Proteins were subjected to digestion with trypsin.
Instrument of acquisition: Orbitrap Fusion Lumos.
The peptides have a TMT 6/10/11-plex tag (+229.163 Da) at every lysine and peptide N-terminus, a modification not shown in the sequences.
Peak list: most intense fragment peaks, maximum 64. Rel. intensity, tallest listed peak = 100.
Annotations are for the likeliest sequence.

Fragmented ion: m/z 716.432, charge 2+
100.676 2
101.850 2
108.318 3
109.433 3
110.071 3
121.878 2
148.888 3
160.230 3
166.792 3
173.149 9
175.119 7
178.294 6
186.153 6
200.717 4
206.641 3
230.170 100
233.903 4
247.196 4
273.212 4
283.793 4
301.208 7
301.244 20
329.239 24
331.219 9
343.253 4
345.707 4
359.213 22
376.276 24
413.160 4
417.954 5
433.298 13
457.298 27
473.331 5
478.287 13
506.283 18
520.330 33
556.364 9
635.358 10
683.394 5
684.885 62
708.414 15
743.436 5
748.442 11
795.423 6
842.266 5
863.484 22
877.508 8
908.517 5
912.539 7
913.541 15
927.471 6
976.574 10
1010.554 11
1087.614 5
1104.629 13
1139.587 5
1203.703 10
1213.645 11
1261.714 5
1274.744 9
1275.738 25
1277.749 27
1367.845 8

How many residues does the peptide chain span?
Residue count: 9.

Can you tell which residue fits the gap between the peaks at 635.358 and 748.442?
The peaks are 113.084 apart, matching leucine or isoleucine (L/I) with residue mass 113.084.

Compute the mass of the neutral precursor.
Using (m/z − 1.00728) × 2, the mass is 1430.849 Da.

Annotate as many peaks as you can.
| m/z | ion |
|---|---|
| 376.276 | y1+ |
| 433.298 | y2+ |
| 520.330 | y3+ |
| 635.358 | y4+ |
| 748.442 | y5+ |
| 329.239 | b1+ |
| 457.298 | b2+ |
| 556.364 | b3+ |
| 912.539 | b6+ |
| 301.244 | a1+ |
| 230.170 | tag ion |

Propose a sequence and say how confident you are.
1. VQVQLDSGK (99%)

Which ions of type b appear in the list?
b1, b2, b3 and b6.

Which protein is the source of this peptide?
Cytoplasmic aconitate hydratase (A0A8C0MRU5), residues 934 to 942; number of other genes with the same peptide: 3.

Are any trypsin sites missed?
It has none.